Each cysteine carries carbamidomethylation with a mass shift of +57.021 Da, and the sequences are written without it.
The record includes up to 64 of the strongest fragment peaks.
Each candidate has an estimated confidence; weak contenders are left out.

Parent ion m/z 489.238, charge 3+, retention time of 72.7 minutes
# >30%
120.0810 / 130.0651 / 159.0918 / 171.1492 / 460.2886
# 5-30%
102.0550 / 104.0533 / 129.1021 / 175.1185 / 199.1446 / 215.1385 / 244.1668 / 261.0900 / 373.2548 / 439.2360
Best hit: MELTEDTWSVVR
Estimated probability: 90%
PTMs: none | Formula: C63H100N16O22S | Matched intensity: 75% | Cleavages seen: 4 of 11 | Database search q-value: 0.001 | From protein: Transcription termination/antitermination protein NusG (nusG, A0AAJ5SHC6) | Protein positions: 222-233 | Residues whose order the peaks leave open: M1-E2, L3-W8
Fragment assignments:
mz,ion
102.0550,E immonium
104.0533,M immonium
159.0918,W immonium
171.1492,int VV-CO
175.1185,y1
199.1446,int VV
215.1385,int LT
261.0900,b2
373.2548,y3
460.2886,y4

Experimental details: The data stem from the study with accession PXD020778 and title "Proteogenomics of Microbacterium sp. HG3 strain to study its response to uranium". The sample is from Microbacterium sp. Enzymatic digestion was performed using trypsin. Mass spectrometer: Q Exactive HF.